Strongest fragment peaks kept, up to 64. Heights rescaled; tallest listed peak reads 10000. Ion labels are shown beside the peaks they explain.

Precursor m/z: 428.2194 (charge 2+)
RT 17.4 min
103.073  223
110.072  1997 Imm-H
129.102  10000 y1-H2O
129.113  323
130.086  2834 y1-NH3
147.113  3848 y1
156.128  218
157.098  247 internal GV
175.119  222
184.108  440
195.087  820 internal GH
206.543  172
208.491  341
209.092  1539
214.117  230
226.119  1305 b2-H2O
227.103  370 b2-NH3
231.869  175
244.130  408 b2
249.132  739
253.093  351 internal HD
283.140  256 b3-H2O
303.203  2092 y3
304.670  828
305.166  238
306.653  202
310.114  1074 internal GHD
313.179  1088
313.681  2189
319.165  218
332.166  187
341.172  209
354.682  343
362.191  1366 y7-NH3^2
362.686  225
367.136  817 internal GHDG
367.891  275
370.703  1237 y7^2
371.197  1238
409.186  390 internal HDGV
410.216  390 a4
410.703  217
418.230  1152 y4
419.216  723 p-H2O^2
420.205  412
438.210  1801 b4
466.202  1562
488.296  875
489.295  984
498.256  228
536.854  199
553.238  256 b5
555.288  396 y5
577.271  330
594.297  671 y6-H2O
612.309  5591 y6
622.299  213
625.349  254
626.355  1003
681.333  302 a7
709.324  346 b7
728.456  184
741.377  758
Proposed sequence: DKGHDGVK - firm, 99%
PTMs: none
Error: -0.4 ppm
Organism: Homo sapiens

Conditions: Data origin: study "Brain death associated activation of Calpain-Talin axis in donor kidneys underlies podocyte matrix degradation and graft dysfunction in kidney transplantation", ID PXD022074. Sample origin: Homo sapiens. The sample: run type: fraction series; material: kidney cortex biopsy, pooled; fraction: gel slice 17. Digested with trypsin. Data were collected on Q Exactive HF.